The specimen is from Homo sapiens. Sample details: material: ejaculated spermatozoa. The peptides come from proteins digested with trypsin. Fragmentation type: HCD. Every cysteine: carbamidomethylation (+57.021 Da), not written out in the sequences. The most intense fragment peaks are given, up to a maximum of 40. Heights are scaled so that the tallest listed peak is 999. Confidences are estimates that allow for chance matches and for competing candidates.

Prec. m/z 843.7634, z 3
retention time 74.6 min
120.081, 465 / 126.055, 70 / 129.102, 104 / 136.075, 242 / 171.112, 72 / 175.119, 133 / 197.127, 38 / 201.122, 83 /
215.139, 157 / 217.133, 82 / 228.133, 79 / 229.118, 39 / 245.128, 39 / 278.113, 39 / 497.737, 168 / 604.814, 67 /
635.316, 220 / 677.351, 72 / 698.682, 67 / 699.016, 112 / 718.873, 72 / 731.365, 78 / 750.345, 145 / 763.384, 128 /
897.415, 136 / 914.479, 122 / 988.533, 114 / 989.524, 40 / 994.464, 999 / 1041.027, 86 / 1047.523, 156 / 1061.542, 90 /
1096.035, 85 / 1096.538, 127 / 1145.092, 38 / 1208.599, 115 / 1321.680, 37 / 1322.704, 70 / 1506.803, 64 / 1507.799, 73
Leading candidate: LGYNPNRVFFLNVPFDSIMER picked at isotope +1 [probable]
Modified residues: none
Formula: C117H174N30O31S
Monoisotopic mass: 2527.2682 Da
Share of listed intensity explained: 71%
Order taken from the database: L1-G2, Y3-N4, P5-V8, N12-V13, S17-I18, M19-E20
Explained peaks: 120.081 F immonium, 136.075 Y immonium, 171.112 b2, 175.119 y1, 197.127 internal-VP, 201.122 internal-SI, 217.133 internal-PF-CO, 228.133 internal-LN, 245.128 internal-PF, 278.113 internal-YN, 497.737 y8^2, 604.814 b10^2, 635.316 y5, 750.345 y6, 897.415 y7, 914.479 b8, 994.464 y8, 1041.027 y17^2, 1047.523 b18^2, 1061.542 b9, 1208.599 b10, 1321.680 b11